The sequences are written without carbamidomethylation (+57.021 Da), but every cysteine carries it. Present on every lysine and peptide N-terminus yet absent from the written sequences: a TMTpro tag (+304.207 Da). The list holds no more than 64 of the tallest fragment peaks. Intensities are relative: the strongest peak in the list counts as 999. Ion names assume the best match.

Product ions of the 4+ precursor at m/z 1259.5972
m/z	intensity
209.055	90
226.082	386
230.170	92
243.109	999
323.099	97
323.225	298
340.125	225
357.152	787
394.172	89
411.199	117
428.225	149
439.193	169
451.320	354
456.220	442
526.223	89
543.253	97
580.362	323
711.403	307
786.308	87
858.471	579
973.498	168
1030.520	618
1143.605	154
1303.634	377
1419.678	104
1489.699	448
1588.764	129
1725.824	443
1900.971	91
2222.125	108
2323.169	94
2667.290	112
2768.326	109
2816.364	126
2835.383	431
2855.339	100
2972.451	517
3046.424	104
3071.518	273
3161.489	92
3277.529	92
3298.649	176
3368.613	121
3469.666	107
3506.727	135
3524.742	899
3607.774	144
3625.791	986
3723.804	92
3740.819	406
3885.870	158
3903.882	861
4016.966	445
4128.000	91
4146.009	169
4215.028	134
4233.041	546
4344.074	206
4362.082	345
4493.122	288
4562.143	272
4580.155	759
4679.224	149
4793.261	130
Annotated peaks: y1 +K = 451.32; y2 +E = 580.36; y3 +M = 711.40; y4 +F = 858.47; y5 +D = 973.50; y6 +G = 1030.52; y7 +L = 1143.61; y8 +C = 1303.63; y10 +AD = 1489.70; y11 +V = 1588.76; y12 +H = 1725.82; b10-NH3 = 1419.68
Possible sequences:
1. NQNVSMESEIYDTPENIVHGSGTQLFDHVADCLGDFMEK, fairly high
Error: -0.2 ppm | Bonds covered: 11 of 38 | Organism: Rattus norvegicus

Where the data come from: Sample origin: Rattus norvegicus. The sample: material: hippocampus; time: young adult (8 weeks old at start); tmt mix: ethanol gavage and water gavage rats; fraction: 23. Proteolysis: trypsin. Data were collected on Q Exactive HF.